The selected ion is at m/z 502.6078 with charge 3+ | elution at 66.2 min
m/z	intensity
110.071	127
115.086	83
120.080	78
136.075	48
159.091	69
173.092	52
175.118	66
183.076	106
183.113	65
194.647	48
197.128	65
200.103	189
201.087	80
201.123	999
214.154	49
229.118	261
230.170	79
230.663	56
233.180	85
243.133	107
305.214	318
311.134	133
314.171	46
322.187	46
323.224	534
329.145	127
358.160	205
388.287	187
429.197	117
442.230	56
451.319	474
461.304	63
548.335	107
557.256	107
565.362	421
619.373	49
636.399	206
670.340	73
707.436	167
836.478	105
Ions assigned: {"y1": 451.32, "y2": 565.36, "y3": 636.40, "y4": 707.44, "y5": 836.48, "b2": 229.12, "b3": 358.16, "b4": 429.20, "b5": 557.26, "b6": 670.34, "y2-NH3": 548.34, "y3-NH3": 619.37, "a2": 201.12, "internal-EA-CO": 173.09, "internal-EA-H2O": 183.08, "internal-AQ": 200.10, "internal-EA": 201.09, "internal-LE": 243.13, "internal-EAQ-H2O": 311.13, "internal-LEA": 314.17, "internal-EAQ": 329.15, "internal-LEAQ": 442.23, "whole tag": 305.21}
Sequence: DLEAQIEAANK[TMTpro]
Estimated probability: 0.99
Monoisotopic mass: 1504.8058 Da; Mass error: -2.8 ppm; Matched intensity: 72%; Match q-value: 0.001; Organism: Homo sapiens; Neutral mass: 1504.802 Da

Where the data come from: Sample from Homo sapiens. Digestion: trypsin. Measured on Orbitrap Exploris 480 (HCD).